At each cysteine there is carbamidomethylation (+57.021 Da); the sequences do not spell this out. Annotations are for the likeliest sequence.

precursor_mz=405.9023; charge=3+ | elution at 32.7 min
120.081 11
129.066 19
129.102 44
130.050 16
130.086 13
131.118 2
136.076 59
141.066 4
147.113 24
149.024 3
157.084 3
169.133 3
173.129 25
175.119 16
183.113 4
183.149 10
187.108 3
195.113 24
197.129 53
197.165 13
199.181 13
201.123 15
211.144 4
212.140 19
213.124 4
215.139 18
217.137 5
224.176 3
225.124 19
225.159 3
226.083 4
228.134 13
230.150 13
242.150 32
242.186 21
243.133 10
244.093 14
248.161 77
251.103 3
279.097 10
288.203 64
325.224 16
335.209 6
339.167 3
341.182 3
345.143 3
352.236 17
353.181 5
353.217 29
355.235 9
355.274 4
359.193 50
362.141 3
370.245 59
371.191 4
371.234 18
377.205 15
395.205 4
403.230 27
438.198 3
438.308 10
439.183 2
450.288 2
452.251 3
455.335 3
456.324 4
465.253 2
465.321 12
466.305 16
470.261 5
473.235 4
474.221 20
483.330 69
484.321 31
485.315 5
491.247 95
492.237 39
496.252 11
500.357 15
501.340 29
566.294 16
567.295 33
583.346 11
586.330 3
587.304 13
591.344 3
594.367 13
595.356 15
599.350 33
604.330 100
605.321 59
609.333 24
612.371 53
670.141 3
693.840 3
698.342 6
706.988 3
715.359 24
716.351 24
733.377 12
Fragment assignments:
m/z 129.10: y(1)-H2O+
m/z 130.09: y(1)-NH3+
m/z 147.11: y(1)+
m/z 215.14: int(LQ(deam)-CO)
m/z 224.18: b(2)-H2O+
m/z 225.16: b(2)-NH3+
m/z 226.08: int(NE-H2O)
m/z 228.13: int(LN)
m/z 230.15: y(2)-H2O+
m/z 242.15: int(LQ)
m/z 242.19: b(2)+
m/z 243.13: int(LQ(deam))
m/z 244.09: int(NE)
m/z 248.16: y(2)+
m/z 345.14: int(NET)
m/z 352.24: b(3)-H2O+
m/z 353.22: b(3)-NH3+
m/z 355.24: int(LQL)
m/z 359.19: y(3)-H2O+
m/z 370.25: b(3)+
m/z 371.19: int(QLQ(deam))
m/z 377.21: y(3)+
m/z 455.34: a(4)+
m/z 465.32: b(4)-H2O+
m/z 466.31: b(4)-NH3+
m/z 470.26: int(LQ(deam)LN)
m/z 473.24: y(4)-H2O+
m/z 474.22: y(4)-NH3+
m/z 483.33: b(4)+
m/z 491.25: y(4)+
m/z 587.30: y(5)-NH3+
m/z 594.37: b(5)-H2O+
m/z 604.33: y(5)+
m/z 612.37: b(5)+
m/z 715.36: y(6)-H2O+
m/z 716.35: y(6)-NH3+
m/z 733.38: y(6)+
Possible identities:
1) KLQLQ(deam)LNETK, confident
Calculated mass: 1214.6871 Da
Intensity explained: 52%
Backbone bonds with an ion: 8 of 9
Taxon: Homo sapiens
Neutral mass: 1214.685 Da
Stretches of unproven order: K1-L2

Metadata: In terms of species, the sample is from Homo sapiens. The peptides come from proteins digested with trypsin. Tandem mass spectra were obtained by HCD.